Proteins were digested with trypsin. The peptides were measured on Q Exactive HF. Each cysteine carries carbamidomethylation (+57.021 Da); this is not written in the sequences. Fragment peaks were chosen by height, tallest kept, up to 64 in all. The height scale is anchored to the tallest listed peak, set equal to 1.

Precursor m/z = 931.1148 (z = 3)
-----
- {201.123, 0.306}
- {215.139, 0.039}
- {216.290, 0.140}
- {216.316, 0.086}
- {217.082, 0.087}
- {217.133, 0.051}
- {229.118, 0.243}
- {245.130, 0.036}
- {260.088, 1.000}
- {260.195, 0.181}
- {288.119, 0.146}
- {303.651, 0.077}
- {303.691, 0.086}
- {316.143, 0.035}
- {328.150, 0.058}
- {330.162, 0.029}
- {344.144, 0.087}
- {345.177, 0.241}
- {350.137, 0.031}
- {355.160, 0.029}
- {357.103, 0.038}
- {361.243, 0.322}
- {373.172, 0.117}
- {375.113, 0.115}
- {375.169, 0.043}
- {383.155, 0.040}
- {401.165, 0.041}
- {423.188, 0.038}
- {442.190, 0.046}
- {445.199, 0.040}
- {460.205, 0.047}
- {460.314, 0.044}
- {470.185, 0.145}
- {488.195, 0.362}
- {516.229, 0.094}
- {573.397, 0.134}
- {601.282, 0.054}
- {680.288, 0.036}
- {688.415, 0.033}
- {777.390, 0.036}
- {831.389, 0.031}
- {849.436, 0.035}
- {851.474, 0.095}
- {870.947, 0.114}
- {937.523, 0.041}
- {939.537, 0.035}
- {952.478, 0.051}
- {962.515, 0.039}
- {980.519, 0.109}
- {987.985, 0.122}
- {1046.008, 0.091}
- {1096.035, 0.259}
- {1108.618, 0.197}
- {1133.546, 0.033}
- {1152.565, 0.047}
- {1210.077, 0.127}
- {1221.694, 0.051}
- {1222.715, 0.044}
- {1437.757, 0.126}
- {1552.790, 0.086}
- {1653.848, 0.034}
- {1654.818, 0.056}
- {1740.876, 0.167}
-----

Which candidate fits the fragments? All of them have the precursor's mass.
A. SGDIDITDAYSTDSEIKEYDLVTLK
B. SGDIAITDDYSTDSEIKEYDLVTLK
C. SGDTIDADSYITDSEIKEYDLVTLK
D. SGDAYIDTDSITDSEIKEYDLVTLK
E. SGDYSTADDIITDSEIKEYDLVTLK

Select A (SGDIDITDAYSTDSEIKEYDLVTLK). Tally of matched b and y ions: 23 for A, 18 for B, 13 for C, 13 for D and 13 for E.

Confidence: firm
Identified fragments: 201.123 (VT internal) | 215.139 (IT internal) | 217.082 (TD internal) | 229.118 (DI internal) | 260.088 (b3) | 260.195 (y2) | 288.119 (TDA internal) | 330.162 (DIT internal) | 344.144 (DID internal) | 345.177 (a4) | 355.160 (b4-18) | 361.243 (y3) | 373.172 (b4) | 401.165 (GDID internal) | 423.188 (AYST internal) | 460.314 (y4) | 470.185 (b5-18) | 488.195 (b5) | 573.397 (y5) | 601.282 (b6) | 688.415 (y6) | 851.474 (y7) | 870.947 (y15(2+)) | 952.478 (y16(2+)) | 962.515 (y8-18) | 980.519 (y8) | 987.985 (y17(2+)) | 1096.035 (y19(2+)) | 1108.618 (y9) | 1152.565 (y20(2+)) | 1210.077 (y21(2+)) | 1221.694 (y10) | 1437.757 (y12) | 1552.790 (y13) | 1653.848 (y14) | 1740.876 (y15)